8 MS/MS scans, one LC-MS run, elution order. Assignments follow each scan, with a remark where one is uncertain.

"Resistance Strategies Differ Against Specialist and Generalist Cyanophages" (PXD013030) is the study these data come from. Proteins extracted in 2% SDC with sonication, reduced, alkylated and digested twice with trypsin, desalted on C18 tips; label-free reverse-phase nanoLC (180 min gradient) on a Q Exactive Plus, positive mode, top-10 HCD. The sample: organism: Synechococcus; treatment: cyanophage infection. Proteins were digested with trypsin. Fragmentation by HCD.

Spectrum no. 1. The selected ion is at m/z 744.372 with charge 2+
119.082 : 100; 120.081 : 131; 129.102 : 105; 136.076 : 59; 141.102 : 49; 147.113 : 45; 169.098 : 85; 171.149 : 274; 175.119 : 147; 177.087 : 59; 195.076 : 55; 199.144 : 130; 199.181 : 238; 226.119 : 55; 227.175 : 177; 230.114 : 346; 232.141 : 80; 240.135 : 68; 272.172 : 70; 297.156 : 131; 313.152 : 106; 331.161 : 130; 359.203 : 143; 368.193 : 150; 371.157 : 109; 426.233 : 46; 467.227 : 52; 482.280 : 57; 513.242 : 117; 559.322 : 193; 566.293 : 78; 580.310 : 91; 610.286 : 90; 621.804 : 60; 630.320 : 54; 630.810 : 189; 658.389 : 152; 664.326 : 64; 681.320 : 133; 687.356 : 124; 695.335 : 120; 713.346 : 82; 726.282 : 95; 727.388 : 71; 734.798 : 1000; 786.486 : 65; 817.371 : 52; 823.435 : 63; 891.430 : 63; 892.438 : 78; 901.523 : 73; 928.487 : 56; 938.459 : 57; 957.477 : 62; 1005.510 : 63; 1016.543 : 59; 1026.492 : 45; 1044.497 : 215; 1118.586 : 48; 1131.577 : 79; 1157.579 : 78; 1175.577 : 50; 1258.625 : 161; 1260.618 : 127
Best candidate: TQTISTETIH[Carbamidomethyl]ATAG
Confidence: 35%
Assignments: 230.11 (b2); 313.15 (b3-H2O); 331.16 (b3); 426.23 (b4-H2O); 513.24 (y5); 957.48 (y9); 1026.49 (y10-H2O); 1044.50 (y10); 1157.58 (y11); 1258.63 (y12)

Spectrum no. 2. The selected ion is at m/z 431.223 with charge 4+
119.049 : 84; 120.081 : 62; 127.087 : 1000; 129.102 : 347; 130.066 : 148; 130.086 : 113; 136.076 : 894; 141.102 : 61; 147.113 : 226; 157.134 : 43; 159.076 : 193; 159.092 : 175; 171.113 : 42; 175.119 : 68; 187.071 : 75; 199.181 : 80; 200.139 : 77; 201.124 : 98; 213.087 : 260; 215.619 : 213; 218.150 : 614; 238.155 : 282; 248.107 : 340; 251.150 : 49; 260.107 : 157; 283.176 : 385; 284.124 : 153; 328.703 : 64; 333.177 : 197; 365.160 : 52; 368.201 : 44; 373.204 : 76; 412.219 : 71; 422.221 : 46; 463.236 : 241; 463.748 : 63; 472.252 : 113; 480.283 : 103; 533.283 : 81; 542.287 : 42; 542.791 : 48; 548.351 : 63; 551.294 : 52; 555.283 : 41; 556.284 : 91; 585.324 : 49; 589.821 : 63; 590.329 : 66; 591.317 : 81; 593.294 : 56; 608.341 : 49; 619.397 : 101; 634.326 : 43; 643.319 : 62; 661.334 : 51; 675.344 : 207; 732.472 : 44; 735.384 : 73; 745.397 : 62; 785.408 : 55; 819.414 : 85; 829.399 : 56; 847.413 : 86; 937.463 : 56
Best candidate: [Carbamidomethyl]-PKPDIHPTWYPDAK
Confidence: 50%
Other possibilities: PK[Carbamidomethyl]PDIHPTWYPDAK, probability 25%
Assignments (first sequence): 127.09 (a1); 129.10 (y1-H2O); 130.09 (y1-NH3); 136.08 (Imm-Y); 147.11 (y1); 159.08 (DA-CO internal); 159.09 (Imm-W); 187.07 (DA internal); 200.14 (y2-H2O); 201.12 (y2-NH3); 213.09 (PD internal); 215.62 (y4^2); 218.15 (y2); 251.15 (IH internal); 283.18 (b2); 284.12 (PDA internal); 333.18 (y3); 373.20 (b6^2); 412.22 (y4-H2O); 472.25 (b8^2); 556.28 (b9-H2O^2); 590.33 (b5-H2O); 591.32 (b5-NH3); 593.29 (y5); 608.34 (b5); 661.33 (PDIHPT internal); 745.40 (b6)

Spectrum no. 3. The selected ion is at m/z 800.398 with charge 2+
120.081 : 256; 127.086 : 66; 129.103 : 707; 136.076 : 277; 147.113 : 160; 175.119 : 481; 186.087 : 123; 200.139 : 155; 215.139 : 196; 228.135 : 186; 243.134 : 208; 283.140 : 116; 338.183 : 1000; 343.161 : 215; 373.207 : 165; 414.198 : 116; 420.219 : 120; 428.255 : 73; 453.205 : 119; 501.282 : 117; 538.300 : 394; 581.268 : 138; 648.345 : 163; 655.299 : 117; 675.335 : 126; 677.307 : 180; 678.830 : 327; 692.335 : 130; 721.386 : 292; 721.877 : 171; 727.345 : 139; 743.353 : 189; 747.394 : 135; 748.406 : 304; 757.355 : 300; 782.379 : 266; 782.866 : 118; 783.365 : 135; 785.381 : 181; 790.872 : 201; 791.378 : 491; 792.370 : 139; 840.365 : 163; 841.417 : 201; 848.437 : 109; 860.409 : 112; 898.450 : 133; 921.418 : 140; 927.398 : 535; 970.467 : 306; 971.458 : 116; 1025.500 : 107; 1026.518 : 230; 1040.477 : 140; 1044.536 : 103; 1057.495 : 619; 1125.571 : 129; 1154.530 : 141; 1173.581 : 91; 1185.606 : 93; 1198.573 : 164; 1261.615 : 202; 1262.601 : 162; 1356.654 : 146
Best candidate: LEGNKSEFLQDYR at M+1
Confidence: 99%
Calculated monoisotopic mass: 1597.7736 Da
Assignments: 120.08 (Imm-F); 136.08 (Imm-Y); 175.12 (y1); 215.14 (a2); 243.13 (b2); 338.18 (y2); 414.20 (b4); 453.21 (y3); 581.27 (y4); 678.83 (y11^2); 743.35 (y12^2); 791.38 (precursor-NH3^2); 841.42 (y6); 970.47 (y7); 1040.48 (y8-NH3); 1057.50 (y8); 1261.62 (b11); 1356.65 (y11)

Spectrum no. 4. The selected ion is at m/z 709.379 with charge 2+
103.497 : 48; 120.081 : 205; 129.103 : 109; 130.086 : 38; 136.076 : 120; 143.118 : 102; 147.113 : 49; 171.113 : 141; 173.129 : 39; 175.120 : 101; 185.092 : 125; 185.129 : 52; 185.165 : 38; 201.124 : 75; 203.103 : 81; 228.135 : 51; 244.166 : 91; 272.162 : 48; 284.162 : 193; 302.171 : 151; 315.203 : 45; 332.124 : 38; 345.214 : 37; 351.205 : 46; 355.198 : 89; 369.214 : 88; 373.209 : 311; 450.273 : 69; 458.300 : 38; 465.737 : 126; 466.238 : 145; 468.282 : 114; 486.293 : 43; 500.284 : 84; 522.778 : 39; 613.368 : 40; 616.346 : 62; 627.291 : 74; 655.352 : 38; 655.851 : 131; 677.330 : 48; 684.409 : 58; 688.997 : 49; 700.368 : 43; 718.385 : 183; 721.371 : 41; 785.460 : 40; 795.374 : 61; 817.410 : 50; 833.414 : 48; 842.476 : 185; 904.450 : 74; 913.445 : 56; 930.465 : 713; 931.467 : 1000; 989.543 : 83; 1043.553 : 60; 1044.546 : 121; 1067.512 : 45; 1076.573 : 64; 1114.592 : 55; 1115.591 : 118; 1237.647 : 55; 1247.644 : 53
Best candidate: TTVAPEM[Oxidation]KPTTPK at M+1
Confidence: 95%
Calculated monoisotopic mass: 1415.7330 Da
Assignments: 129.10 (y1-H2O); 130.09 (y1-NH3); 147.11 (y1); 185.09 (b2-H2O); 203.10 (b2); 244.17 (y2); 272.16 (TVA internal); 284.16 (b3-H2O); 302.17 (b3); 345.21 (y3); 355.20 (b4-H2O); 369.21 (TVAP internal); 373.21 (b4); 465.74 (y8-NH3^2); 466.24 (y8-NH3^2 isotope); 522.78 (y9^2); 700.37 (precursor-NH3^2); 930.47 (y8-NH3); 931.47 (y8-NH3 isotope); 1044.55 (y9)

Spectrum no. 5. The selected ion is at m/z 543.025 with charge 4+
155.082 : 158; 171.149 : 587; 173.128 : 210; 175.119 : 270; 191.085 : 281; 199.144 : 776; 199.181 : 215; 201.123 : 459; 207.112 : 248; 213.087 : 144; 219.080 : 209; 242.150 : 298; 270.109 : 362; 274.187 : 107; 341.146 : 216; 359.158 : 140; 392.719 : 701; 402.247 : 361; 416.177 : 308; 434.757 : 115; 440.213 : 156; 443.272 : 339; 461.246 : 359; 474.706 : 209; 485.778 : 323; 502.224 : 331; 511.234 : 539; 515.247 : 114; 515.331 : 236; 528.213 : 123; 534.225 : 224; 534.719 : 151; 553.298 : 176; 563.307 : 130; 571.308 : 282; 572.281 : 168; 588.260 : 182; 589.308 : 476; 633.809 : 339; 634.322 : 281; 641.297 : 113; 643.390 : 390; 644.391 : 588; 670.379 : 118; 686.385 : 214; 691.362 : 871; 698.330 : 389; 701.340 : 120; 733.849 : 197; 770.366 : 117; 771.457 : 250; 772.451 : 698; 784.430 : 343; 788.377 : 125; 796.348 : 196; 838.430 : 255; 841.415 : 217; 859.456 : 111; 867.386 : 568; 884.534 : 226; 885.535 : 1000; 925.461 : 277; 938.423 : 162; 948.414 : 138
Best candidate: YELHHGVTITDEAIQTANR at M+1
Confidence: 90%
Calculated monoisotopic mass: 2167.0658 Da
Assignments: 175.12 (y1); 461.25 (y4); 572.28 (y5-NH3); 589.31 (y5); 633.81 (b11^2); 698.33 (b12^2); 733.85 (b13^2)

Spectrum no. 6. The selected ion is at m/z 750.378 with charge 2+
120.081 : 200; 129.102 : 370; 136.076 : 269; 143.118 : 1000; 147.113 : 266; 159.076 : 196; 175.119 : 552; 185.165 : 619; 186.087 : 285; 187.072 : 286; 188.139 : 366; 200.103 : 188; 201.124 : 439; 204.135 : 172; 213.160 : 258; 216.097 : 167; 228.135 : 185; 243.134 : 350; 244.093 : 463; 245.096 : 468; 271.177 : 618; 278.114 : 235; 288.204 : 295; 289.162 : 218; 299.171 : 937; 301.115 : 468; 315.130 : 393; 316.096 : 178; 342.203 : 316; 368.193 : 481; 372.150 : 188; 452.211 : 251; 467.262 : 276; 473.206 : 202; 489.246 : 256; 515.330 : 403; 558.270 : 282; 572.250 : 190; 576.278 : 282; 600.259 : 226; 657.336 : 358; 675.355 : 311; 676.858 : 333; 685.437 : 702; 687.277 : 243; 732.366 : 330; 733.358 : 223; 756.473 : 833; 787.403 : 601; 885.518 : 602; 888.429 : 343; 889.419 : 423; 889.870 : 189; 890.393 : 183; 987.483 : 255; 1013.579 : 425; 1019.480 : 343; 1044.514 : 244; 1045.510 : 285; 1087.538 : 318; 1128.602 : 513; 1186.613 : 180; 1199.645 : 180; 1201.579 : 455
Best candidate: [Carbamidomethyl]-LQGEDIPLM[Oxidation]DPAK
Confidence: 25%
Assignments: 129.10 (y1-H2O); 143.12 (a1); 147.11 (y1); 201.12 (y2-NH3); 271.18 (a2); 299.17 (b2); 315.13 (QGE internal); 473.21 (PLM[Oxidation]D internal); 600.26 (b5); 787.40 (y7); 1201.58 (y11)

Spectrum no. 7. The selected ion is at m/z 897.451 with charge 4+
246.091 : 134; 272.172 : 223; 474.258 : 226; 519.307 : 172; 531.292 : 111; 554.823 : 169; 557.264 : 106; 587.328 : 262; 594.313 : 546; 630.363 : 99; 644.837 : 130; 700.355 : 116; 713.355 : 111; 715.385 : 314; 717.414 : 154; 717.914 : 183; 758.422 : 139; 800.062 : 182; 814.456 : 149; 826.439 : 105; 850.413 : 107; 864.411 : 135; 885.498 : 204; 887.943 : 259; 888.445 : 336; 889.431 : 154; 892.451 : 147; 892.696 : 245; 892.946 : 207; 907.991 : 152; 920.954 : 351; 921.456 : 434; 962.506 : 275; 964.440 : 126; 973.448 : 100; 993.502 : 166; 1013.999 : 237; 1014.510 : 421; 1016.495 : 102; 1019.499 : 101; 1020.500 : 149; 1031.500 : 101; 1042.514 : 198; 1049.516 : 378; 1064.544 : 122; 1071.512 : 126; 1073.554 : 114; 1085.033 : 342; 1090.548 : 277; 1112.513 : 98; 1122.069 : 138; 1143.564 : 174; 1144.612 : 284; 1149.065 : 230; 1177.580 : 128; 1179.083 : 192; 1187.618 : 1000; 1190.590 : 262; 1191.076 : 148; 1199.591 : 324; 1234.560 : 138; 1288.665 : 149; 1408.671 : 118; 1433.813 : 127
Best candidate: RVDADGVITDTPDRSELWAAQTPQGFQVDQLR at M+2
Confidence: 99%
Calculated monoisotopic mass: 3583.7655 Da
Assignments: 531.29 (y4); 557.26 (b5); 594.31 (y10^2); 630.36 (y5); 644.84 (y11^2); 700.36 (y12-NH3^2); 713.36 (b7); 758.42 (y6); 800.06 (b22^3); 826.44 (b8); 864.41 (b16^2); 888.45 (y7-NH3); 892.45 (precursor-H2O^4); 892.70 (precursor-NH3^4); 892.95 (precursor-NH3^4 isotope); 920.95 (b17^2); 921.46 (b17^2 isotope); 962.51 (y8); 1014.00 (b18^2); 1042.51 (b10); 1049.52 (b19^2); 1073.55 (y9-NH3); 1085.03 (b20^2); 1090.55 (y9); 1143.56 (b11); 1149.07 (b21^2); 1187.62 (y10); 1190.59 (b22-H2O^2); 1191.08 (b22-NH3^2); 1199.59 (b22^2); 1288.67 (y11)

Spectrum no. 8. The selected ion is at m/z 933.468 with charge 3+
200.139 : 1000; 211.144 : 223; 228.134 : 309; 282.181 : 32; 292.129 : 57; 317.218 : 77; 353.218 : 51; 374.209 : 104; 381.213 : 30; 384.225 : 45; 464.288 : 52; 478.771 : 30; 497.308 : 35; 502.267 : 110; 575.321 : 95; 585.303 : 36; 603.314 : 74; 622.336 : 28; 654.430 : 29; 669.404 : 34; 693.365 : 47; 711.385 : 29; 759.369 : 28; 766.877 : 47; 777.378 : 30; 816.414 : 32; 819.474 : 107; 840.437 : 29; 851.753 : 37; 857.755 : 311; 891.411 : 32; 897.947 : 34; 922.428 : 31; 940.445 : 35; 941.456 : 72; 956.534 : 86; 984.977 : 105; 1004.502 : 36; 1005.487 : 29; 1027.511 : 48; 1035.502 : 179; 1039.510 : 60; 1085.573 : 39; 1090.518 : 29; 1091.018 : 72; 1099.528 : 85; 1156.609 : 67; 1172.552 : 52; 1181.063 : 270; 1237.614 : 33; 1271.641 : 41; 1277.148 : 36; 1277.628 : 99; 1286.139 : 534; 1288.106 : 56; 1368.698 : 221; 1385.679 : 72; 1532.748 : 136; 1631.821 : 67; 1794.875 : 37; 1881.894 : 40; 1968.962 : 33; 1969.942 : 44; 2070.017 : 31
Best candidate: [Carbamidomethyl]-AVPIYQTSSYVFNDAEHGANLFGLK
Confidence: 60%
Assignments: 200.14 (a2); 211.14 (PI internal); 228.13 (b2); 292.13 (YQ internal); 317.22 (y3); 374.21 (PIY internal); 464.29 (y4); 478.77 (y9^2); 502.27 (PIYQ internal); 603.31 (PIYQT internal); 711.39 (b6-H2O); 766.88 (y14^2); 816.41 (y15^2); 819.47 (y8); 857.76 (y23^3); 897.95 (y16^2); 941.46 (y17^2); 956.53 (y9); 984.98 (y18^2); 1004.50 (b9); 1035.50 (y19^2); 1085.57 (y10); 1090.52 (y20-H2O^2); 1091.02 (y20-NH3^2); 1099.53 (y20^2); 1156.61 (y11); 1172.55 (y21-NH3^2); 1181.06 (y21^2); 1237.61 (y22^2); 1271.64 (y12); 1277.63 (y23-NH3^2); 1286.14 (y23^2); 1385.68 (y13); 1532.75 (y14); 1631.82 (y15); 1794.88 (y16); 1881.89 (y17); 1968.96 (y18); 2070.02 (y19)